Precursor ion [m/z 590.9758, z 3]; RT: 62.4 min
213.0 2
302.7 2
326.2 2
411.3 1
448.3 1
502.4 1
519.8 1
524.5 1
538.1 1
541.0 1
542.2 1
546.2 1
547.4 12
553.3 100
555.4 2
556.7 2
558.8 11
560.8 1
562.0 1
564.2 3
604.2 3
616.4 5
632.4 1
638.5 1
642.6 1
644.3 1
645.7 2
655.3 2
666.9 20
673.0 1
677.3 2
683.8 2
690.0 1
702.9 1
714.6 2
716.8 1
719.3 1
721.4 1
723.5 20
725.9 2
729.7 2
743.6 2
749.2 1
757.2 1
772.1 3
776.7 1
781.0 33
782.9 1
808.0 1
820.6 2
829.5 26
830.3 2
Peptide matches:
1. IPDLTDVNAIDRWSR (prob. 0.99)
Molecular formula: C77H123N23O25 | Monoisotopic mass: 1769.9060 Da | Precursor mass error: -0.3 ppm | Intensity explained: 80% | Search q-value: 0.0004 | Observed mass: 1769.906 Da
Assigned peaks: 547.4 [y14-H2O^3], 553.3 [y14^3], 558.8 [y9^2], 604.2 [y4], 616.4 [y10^2], 655.3 [b6], 666.9 [y11^2], 723.5 [y12^2], 772.1 [y13-H2O^2], 781.0 [y13^2], 829.5 [y14^2]

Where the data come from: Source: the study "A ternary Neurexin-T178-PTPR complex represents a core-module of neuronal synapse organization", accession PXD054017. The study's record names Mus musculus and Rattus norvegicus. Sample conditions: material: brain membrane fraction; treatment: affinity purification with anti-GBRG2; method: Orbitrap Elite, CID top10. The protein sample was treated with trypsin for digestion. Low-resolution MS/MS; allow 0.5 m/z on fragment masses.